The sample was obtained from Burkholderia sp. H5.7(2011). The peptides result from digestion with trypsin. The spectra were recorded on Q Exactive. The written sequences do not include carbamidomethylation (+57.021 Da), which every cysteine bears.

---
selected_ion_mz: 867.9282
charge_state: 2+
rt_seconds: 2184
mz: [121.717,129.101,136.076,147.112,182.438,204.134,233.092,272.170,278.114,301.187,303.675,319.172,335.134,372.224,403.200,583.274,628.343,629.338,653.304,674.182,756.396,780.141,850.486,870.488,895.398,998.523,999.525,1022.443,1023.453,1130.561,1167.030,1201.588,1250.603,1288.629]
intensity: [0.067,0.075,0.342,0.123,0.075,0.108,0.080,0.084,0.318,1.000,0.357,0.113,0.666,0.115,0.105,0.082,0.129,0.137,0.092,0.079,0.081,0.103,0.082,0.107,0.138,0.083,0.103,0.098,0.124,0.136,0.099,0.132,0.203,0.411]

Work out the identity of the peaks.
y1 (147.11) | y2 (204.13) | y3 (301.19) | y4 (372.22) | y7 (628.34) | y8 (756.40) | y10 (998.52) | b2 (278.11) | b3 (335.13) | y1-H2O (129.10) | internal ISAM (403.20) | Y immonium (136.08) | y10 13C (999.53)

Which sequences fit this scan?
YNGISAMEIQGQAAPGK
Assignment confidence: high
Lower-ranked matches: nothing close

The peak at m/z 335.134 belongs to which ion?
That peak, m/z 335.134, is b3: the first 3 residues (YNG), charge 1+.